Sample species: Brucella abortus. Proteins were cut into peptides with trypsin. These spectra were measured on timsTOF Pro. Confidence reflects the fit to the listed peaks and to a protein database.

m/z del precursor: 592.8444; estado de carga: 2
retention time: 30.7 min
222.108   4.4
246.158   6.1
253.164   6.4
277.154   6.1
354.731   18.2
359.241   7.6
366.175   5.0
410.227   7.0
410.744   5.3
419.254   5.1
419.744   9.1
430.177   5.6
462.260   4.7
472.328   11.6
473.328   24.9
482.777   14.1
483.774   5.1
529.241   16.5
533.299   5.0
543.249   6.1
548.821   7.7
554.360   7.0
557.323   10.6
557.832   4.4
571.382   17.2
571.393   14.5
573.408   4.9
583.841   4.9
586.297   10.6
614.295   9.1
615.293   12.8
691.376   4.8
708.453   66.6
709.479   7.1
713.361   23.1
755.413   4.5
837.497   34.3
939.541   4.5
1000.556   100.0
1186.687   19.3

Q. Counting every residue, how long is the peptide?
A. 10 residues in total.

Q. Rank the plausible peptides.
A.
1. ALYEHVLLAR: firm, 99%

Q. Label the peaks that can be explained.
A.
m/z 246.158: y2+
m/z 359.241: y3+
m/z 472.328: y4+
m/z 571.393: y5+
m/z 708.453: y6+
m/z 354.731: y6++
m/z 837.497: y7+
m/z 419.254: y7++
m/z 1000.556: y8+
m/z 557.323: y9++
m/z 614.295: b5+
m/z 713.361: b6+
m/z 939.541: b8+
m/z 554.360: y5-NH3+
m/z 410.744: y7-NH3++
m/z 548.821: y9-NH3++
m/z 586.297: a5+
m/z 583.841: parent-H2O++
m/z 277.154: int LY
m/z 529.241: int YEHV